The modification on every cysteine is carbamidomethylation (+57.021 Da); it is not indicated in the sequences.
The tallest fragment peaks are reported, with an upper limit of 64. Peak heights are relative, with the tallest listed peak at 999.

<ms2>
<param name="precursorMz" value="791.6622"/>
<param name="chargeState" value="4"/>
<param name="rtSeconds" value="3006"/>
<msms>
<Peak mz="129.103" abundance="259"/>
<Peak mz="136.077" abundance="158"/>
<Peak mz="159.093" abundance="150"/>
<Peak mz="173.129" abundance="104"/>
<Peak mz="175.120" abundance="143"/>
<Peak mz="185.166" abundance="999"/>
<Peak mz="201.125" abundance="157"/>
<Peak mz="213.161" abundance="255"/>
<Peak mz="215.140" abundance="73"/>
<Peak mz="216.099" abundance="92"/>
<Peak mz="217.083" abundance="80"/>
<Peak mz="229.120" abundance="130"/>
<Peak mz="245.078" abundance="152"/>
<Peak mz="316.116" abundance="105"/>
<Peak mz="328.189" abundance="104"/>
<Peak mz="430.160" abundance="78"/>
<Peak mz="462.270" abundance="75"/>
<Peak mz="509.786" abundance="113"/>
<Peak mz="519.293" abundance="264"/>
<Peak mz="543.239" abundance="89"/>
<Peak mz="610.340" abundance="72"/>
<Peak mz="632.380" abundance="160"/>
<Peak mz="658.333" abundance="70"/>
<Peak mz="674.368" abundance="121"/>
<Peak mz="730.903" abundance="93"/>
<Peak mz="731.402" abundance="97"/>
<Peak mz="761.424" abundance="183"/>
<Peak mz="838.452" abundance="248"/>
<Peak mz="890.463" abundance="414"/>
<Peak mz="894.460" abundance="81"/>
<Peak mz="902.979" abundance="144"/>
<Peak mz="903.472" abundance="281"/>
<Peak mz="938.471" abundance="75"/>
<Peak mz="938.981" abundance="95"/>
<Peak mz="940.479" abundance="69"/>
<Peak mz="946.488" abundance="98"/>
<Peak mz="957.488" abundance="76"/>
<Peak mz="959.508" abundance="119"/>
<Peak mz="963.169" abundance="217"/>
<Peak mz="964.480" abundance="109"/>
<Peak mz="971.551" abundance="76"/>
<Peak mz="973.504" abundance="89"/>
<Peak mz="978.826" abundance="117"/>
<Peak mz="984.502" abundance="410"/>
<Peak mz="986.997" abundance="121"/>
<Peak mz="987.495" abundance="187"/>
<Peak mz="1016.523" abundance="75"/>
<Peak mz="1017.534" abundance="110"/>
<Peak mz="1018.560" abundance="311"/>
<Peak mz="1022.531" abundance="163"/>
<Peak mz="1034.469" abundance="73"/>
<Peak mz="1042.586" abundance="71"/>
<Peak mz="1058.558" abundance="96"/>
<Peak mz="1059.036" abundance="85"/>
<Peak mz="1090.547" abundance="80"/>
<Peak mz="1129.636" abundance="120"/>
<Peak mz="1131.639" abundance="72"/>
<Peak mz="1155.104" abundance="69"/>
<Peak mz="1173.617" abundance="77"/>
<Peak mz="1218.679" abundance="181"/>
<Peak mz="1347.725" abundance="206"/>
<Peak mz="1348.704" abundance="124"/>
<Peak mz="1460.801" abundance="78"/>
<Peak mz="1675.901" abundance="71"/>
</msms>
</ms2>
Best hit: VIDEANLTKM[Oxidation]DLESQIESLKEELGSLSR
Assignment confidence: near certain, 99%
Modified residues: oxidation on M10; Calculated monoisotopic mass: 3162.5966 Da; Precursor mass error: +7.3 ppm; Share of listed intensity explained: 64%; Bond coverage: 17 of 27; Protein: Phakinin (BFSP2, Q13515); Residues: 212-239; Species: Homo sapiens; Neutral mass: 3162.620 Da; Order not fixed by the main ion series: V1-I2, E4-K9, M10-D11, S14-Q15, S25-S27
Peak identities: internal-SL-CO (173.129); y(1) (175.120); a(2) (185.166); internal-SL (201.125); b(2) (213.161); internal-LT (215.140); internal-SQ (216.099); internal-ES (217.083); internal-ID (229.120); internal-DE (245.078); internal-DEA (316.116); b(3) (328.189); internal-DEAN (430.160); y(4) (462.270); y(9)^2 (509.786); y(5) (519.293); y(6) (632.380); y(12)^2 (674.368); y(13)^2 (730.903); y(13)^2+i (731.402); y(7) (761.424); y(15)^2 (838.452); y(8) (890.463); y(16)-NH3^2 (894.460); y(16)^2 (902.979); y(17)^2 (959.508); b(17)-H2O^2 (964.480); y(26)^3 (984.502); y(9) (1018.560); y(19)^2 (1090.547); y(10) (1131.639); y(11) (1218.679); y(12) (1347.725); y(13) (1460.801); y(15) (1675.901)

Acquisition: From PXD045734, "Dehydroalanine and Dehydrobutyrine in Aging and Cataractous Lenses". Sample origin: Homo sapiens. Sample conditions: material: lens fiber cells; extract: urea-insoluble fraction. The digest was prepared with trypsin. Instrument: Q Exactive; fragmentation: HCD.